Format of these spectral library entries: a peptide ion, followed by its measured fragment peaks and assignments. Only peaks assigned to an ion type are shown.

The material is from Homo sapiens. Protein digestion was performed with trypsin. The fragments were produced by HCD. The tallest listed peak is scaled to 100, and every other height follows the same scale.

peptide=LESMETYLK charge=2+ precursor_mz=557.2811
102.055	14 [immonium E]
104.053	4 [immonium M]
129.103	15 [y1-H2O]
130.086	10 [y1-NH3]
136.076	29 [immonium Y]
147.113	22 [y1]
191.085	3 [internal SM-CO]
213.088	2 [internal ET-H2O]
215.139	100 [a2]
217.083	3 [internal ES]
219.081	3 [internal SM]
231.098	3 [internal ET]
237.124	8 [internal TY-CO]
242.189	2 [y2-H2O]
243.134	56 [b2]
260.197	13 [y2]
265.119	3 [internal TY]
312.156	2 [b3-H2O]
330.166	7 [b3]
348.121	3 [internal ESM]
423.258	9 [y3]
449.171	6 [internal SMET]
524.313	11 [y4]
635.346	2 [y5-H2O]
653.349	15 [y5]
784.390	7 [y6]
871.423	71 [y7]
1000.467	20 [y8]
Certainty: 99%

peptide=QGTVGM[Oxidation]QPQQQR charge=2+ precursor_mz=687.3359
168.077	5 [b2-H2O]
175.119	8 [y1]
186.087	5 [b2]
205.065	4 [internal GM[Oxidation]]
269.125	16 [b3-H2O]
287.133	4 [b3]
303.178	18 [y2]
426.199	19 [b5-NH3]
431.238	7 [y3]
544.272	7 [y9^2]
573.233	5 [b6-NH3]
656.348	100 [y5]
678.327	45 [prec-H2O^2]
767.379	14 [y6-NH3]
784.406	25 [y6]
924.464	25 [y8-CH4SO]
931.457	5 [y7]
988.472	36 [y8]
1023.533	6 [y9-CH4SO]
1087.536	8 [y9]
1124.582	6 [y10-CH4SO]
Certainty: 99%